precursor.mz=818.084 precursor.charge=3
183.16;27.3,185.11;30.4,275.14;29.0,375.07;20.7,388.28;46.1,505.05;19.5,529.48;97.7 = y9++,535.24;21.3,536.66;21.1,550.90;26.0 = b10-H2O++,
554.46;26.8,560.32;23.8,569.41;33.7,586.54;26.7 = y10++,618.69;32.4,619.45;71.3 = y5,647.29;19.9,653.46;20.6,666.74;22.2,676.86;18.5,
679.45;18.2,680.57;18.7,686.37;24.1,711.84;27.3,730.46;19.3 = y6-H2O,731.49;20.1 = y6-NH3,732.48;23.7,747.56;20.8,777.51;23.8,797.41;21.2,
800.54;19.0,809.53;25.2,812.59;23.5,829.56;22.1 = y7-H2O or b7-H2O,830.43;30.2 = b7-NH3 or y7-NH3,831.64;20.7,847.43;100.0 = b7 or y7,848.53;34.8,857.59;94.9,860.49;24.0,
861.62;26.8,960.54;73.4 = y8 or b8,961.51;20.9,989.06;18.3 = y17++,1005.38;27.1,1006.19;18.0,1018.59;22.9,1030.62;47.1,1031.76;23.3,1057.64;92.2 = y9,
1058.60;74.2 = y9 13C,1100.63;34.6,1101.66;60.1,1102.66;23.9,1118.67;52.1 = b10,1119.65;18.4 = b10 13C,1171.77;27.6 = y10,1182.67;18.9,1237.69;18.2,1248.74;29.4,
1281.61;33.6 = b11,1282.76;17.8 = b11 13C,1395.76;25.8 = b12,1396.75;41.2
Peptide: DGRFIEEIGTYNPIVEPVQ[+0.9840]FK
Estimated probability: 60%
Precursor neutral mass: 2451.230 Da

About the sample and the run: Conditions of this sample: organism: Ruminiclostridium cellulolyticum + Desulfovibrio vulgaris + Methanospirillum hungatei + Methanosaeta concilii; strain: H10 + Hildenborough + JF-1 + GP6; material: cells (quad-culture cell pellet); medium: modified VM medium with 10 g/L cellulose. The digestion used trypsin. For these measurements the instrument was LTQ Orbitrap Elite and fragmentation was done by HCD. Fragment tolerance: 0.5 m/z.